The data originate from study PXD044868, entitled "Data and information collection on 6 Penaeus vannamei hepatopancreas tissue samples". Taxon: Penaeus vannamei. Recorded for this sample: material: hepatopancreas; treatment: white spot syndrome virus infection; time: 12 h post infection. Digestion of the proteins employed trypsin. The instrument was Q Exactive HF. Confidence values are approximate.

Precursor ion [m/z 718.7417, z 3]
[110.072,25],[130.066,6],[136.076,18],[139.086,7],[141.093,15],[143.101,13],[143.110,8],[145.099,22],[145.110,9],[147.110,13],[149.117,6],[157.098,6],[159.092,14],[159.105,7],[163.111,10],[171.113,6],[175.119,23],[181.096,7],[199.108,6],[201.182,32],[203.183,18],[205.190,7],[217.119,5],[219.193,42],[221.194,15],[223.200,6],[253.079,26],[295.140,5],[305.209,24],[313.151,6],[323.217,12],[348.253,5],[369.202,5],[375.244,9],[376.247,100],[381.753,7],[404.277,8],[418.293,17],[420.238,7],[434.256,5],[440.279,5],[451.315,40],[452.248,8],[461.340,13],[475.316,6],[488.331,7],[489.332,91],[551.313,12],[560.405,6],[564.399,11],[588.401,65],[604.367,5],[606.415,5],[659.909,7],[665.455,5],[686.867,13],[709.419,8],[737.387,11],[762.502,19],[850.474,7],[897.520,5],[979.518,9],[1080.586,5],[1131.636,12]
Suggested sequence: [+304.2054]-M[+15.9949]VWIETPTNPTLK[+304.2054] (near certain)
Monoisotopic mass: 2153.2016 Da
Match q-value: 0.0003
Neutral mass: 2153.203 Da
Fragment annotation: imm. W = 159.09 | intact tag = 305.21 | y4^2 = 381.75 | y1 = 451.32 | b1 = 452.25 | b2 = 551.31 | y2 = 564.40 | y3 = 665.46 | y10^2 = 709.42 | b3 = 737.39 | y4 = 762.50 | b4 = 850.47 | b5 = 979.52